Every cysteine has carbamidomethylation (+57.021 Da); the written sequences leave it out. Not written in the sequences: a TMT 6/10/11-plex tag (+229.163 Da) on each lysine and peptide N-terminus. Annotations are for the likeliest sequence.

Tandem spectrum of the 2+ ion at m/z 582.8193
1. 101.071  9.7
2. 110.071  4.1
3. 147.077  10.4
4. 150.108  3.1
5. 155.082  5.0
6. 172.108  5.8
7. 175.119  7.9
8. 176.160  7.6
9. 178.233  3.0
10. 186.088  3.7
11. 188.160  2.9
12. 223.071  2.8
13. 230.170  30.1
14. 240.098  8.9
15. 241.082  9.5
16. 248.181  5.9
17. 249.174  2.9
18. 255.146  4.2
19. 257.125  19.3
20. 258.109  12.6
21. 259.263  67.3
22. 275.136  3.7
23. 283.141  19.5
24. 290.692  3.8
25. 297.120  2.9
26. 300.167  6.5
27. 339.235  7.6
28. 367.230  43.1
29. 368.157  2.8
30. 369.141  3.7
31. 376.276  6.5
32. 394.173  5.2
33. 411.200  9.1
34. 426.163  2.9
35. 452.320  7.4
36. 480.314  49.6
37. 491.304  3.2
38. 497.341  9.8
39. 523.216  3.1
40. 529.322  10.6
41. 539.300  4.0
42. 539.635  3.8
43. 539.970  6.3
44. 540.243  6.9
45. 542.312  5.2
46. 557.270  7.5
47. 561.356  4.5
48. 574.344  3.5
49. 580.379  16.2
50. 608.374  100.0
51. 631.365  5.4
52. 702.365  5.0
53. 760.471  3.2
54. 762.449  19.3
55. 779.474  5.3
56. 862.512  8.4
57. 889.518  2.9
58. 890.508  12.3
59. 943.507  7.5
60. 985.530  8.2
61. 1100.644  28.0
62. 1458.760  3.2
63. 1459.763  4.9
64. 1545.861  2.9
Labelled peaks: 101.071 imm. Q; 110.071 imm. H; 147.077 y1; 155.082 int. PG; 186.088 int. GQ; 230.170 whole tag; 257.125 y2-H2O; 258.109 y2-NH3; 275.136 y2; 283.141 int. QPG; 339.235 a1; 367.230 b1; 411.200 int. QPGQ; 452.320 a2; 480.314 b2; 540.243 y5-NH3; 557.270 y5; 580.379 a3; 608.374 b3; 762.449 b5; 862.512 a6; 890.508 b6
Peptide: HLQPGQQQ
ID confidence: 98%
Alternatives: nothing close
Modified residues: only the fixed ones; Precursor mass error: -0.8 ppm; Matched intensity: 58%; Bond coverage: 6 of 7; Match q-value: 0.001; From protein: Uncharacterized protein YuzM (yuzM, C0H3R1); Neutral mass: 1163.624 Da; Cleavage: one end was not made by the enzyme; Order not shown by the fragments: P4-G5

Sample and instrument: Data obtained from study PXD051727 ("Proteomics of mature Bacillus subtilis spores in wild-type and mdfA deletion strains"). Source species: Bacillus subtilis PY79. Conditions of this sample: strain: PY79; material: mature spores; extract: high pH reversed-phase peptide fraction; fraction: 3. Protease for the digest: trypsin. The instrument in this experiment was Orbitrap Fusion.